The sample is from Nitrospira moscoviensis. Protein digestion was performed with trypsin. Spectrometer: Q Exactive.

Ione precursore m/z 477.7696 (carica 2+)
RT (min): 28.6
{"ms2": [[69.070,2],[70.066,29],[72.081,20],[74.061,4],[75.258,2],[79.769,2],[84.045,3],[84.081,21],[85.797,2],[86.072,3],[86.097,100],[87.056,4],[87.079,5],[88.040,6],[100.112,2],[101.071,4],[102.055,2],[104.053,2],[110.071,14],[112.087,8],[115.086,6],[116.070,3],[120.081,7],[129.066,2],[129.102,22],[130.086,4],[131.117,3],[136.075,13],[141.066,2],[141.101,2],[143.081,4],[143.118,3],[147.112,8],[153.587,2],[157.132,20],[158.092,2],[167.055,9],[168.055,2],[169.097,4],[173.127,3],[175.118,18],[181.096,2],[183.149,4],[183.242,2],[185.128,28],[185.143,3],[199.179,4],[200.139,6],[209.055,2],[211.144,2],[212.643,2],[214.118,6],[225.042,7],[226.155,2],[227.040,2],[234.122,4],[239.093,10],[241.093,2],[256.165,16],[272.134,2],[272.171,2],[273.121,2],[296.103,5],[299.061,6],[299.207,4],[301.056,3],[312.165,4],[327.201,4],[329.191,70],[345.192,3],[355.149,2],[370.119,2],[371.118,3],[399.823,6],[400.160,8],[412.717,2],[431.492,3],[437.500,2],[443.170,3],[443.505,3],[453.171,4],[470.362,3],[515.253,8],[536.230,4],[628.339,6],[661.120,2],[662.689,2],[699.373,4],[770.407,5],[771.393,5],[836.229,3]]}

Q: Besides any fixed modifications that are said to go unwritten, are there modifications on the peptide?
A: No, nothing to report.

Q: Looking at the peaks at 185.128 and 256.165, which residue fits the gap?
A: Taking the difference yields 71.037, in agreement with alanine (A), residue mass 71.037.

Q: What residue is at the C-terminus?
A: It is arginine (R).

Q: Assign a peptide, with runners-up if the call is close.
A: {"LAAALADPGR": "99%"}

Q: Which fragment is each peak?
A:
y1 175.118
y3 329.191
y5 515.253
y6 628.339
y7 699.373
y8 770.407
b2 185.128
b3 256.165
b4 327.201
y1-NH3 158.092
y3-NH3 312.165
y9-NH3 2+ 412.717
a2 157.132
a4 299.207
AA-CO internal 115.086
AA internal 143.081
AAA internal 214.118
Imm-P 70.066
Imm-L/I 86.097
Imm-D 88.040
Imm-R-NH3 112.087

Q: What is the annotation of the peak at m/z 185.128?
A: The signal at m/z 185.128 is annotated b2: the first 2 residues (LA), charge 1+.

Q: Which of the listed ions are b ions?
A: b2, b3 and b4.

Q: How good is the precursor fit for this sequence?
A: Against the calculated m/z of 477.7720, the error is -5.0 ppm.

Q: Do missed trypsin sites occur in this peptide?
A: No site was missed.